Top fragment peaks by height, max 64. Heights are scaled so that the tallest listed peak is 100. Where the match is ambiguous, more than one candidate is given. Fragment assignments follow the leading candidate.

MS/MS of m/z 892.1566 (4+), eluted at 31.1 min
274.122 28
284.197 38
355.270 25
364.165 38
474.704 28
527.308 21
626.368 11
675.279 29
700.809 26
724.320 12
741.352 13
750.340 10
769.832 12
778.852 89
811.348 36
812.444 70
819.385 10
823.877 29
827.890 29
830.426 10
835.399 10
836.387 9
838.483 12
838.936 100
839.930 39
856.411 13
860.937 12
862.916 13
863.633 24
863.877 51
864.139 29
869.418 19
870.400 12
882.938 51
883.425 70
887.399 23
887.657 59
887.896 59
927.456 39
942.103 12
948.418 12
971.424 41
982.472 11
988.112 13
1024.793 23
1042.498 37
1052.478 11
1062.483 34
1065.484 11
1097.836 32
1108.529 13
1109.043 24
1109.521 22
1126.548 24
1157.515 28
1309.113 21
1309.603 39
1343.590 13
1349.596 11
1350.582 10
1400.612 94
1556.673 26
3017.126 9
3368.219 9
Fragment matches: 364.17: y3+; 724.32: y6+; 811.35: y7+; 948.42: y8+; 474.70: y8++; 675.28: y13++; 942.10: y25+++; 1097.84: y29+++; 863.63: y30++++; 274.12: b2+; 982.47: b8+; 1108.53: b18++; 1309.11: b23++; 1042.50: b17-NH3++; 887.40: parent-H2O++++; 887.66: parent-NH3++++; 863.88: y30++++ iso1; 1309.60: b23++ iso1
Leading candidate: IC[+57.0215]TTQHQLTMHIRQHNTDTGGADHSC[+57.0215]SIC[+57.0215]GK via the M+1 peak
Match confidence: 90%
Alternatives: none found
Calculated monoisotopic mass: 3563.5875 Da | Explained intensity: 28% | Protein match: Ras-responsive element-binding protein 1 (RREB1, Q92766) | Residues: 74-104 | Species: Homo sapiens | Order not shown by the fragments: T3-H6, Q7-L8, T9-D18, T19-D23, C26-I28, C29-K31

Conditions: The sample was obtained from Homo sapiens. Conditions of this sample: strain: U2OS; treatment: untreated; time: 0 h; extract: His10-SUMO-2 conjugate purification (denaturing). The enzyme used for digestion was trypsin. Fragmentation: HCD.